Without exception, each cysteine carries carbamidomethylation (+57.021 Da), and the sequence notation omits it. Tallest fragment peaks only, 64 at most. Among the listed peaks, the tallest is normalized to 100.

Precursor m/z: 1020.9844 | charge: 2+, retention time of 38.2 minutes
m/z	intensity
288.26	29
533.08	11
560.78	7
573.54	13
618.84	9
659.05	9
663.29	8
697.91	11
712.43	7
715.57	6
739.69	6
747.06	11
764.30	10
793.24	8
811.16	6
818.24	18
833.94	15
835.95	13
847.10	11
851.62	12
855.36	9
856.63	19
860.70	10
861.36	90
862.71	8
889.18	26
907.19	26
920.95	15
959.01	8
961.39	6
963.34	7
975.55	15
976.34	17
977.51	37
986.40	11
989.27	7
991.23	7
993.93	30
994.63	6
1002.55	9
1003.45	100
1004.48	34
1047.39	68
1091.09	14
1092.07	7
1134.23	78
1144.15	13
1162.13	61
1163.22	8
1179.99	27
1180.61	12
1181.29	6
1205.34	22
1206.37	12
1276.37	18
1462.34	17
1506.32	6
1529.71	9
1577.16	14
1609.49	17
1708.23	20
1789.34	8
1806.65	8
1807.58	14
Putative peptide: TVCAFGEAASWPTQAMVSK
Posterior probability: 0.99
Elemental formula: C89H137N23O28S2 | Theoretical neutral mass: 2039.9445 Da | Error: +4.8 ppm | Bonds covered: 12 of 18 | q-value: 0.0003 | Source protein: NADH dehydrogenase (Quinone) (Amuc_1612, B2ULY8) | Taxon: Akkermansia muciniphila | Order not shown by the fragments: T1-V2, C3-A4, G6-E7, A15-V17, S18-K19
Identified fragments:
288.26	29	unknown
533.08	11	unknown
560.78	7	b5-H2O
573.54	13	unknown
618.84	9	unknown
659.05	9	unknown
663.29	8	y6
697.91	11	unknown
712.43	7	unknown
715.57	6	unknown
739.69	6	unknown
747.06	11	b7-H2O or y7-NH3
764.30	10	y7
793.24	8	unknown
811.16	6	unknown
818.24	18	b8-H2O
833.94	15	unknown
835.95	13	b8
847.10	11	unknown
851.62	12	unknown
855.36	9	unknown
856.63	19	unknown
860.70	10	unknown
861.36	90	y8
862.71	8	unknown
889.18	26	b9-H2O
907.19	26	b9
920.95	15	y17++
959.01	8	unknown
961.39	6	y18-H2O++
963.34	7	unknown
975.55	15	unknown
976.34	17	unknown
977.51	37	unknown
986.40	11	unknown
989.27	7	unknown
991.23	7	unknown
993.93	30	unknown
994.63	6	unknown
1002.55	9	unknown
1003.45	100	unknown
1004.48	34	unknown
1047.39	68	y9
1091.09	14	unknown
1092.07	7	unknown
1134.23	78	y10
1144.15	13	unknown
1162.13	61	b11-H2O
1163.22	8	b11-H2O isotope
1179.99	27	unknown
1180.61	12	unknown
1181.29	6	unknown
1205.34	22	y11
1206.37	12	y11 isotope
1276.37	18	y12
1462.34	17	y14
1506.32	6	b14
1529.71	9	unknown
1577.16	14	unknown
1609.49	17	y15
1708.23	20	unknown
1789.34	8	b17-H2O
1806.65	8	unknown
1807.58	14	b17

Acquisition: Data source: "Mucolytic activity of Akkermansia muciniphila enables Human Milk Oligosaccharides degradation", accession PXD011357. The origin of the sample is Akkermansia muciniphila ATCC BAA-835. Sample details: strain: Muc T (ATCC BAA-835); material: cells; genotype: wild type; medium: basal medium with 0.5% purified mucin; time: 15 h. Digestion: trypsin. MS instrument: LTQ Orbitrap | fragmentation: CID. Fragment tolerance: 0.5 m/z.